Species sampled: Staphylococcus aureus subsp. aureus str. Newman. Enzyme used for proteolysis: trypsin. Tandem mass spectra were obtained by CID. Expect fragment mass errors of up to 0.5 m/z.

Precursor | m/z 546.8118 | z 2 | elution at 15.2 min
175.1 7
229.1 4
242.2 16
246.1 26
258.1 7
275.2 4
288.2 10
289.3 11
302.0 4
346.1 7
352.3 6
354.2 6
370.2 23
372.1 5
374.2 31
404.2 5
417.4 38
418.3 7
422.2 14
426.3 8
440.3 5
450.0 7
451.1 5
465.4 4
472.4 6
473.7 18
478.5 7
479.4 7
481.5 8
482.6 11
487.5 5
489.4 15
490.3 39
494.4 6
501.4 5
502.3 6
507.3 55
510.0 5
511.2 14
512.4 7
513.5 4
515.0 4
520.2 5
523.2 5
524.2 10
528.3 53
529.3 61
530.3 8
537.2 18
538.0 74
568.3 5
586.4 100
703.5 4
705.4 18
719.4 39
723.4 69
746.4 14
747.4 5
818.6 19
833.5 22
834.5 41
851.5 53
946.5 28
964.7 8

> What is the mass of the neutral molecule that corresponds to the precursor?
Applying (m/z − 1.00728) × 2 yields 1091.609 Da.

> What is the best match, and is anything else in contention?
IKQHPDVQK
Reliability: 99%
Other contenders: none in contention

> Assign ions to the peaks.
275.2 (y2) | 374.2 (y3) | 586.4 (y5) | 723.4 (y6) | 851.5 (y7) | 426.3 (y7^2) | 242.2 (b2) | 370.2 (b3) | 507.3 (b4) | 719.4 (b6) | 818.6 (b7) | 946.5 (b8) | 258.1 (y2-NH3) | 568.3 (y5-H2O) | 705.4 (y6-H2O) | 833.5 (y7-H2O) | 481.5 (y8-H2O^2) | 352.3 (b3-H2O) | 489.4 (y4 or b4-H2O) | 490.3 (y8^2 or b4-NH3) | 538.0 (parent-H2O^2)

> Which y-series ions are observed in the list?
y2, y3, y5, y6 and y7.

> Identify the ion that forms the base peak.
At m/z 586.4 the ion is y5, which denotes the last 5 residues (PDVQK), charge 1+.

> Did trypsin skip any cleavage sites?
Yes, 1; the enzyme did not cut after K2.

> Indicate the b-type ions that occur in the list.
b2, b3, b4, b6, b7 and b8.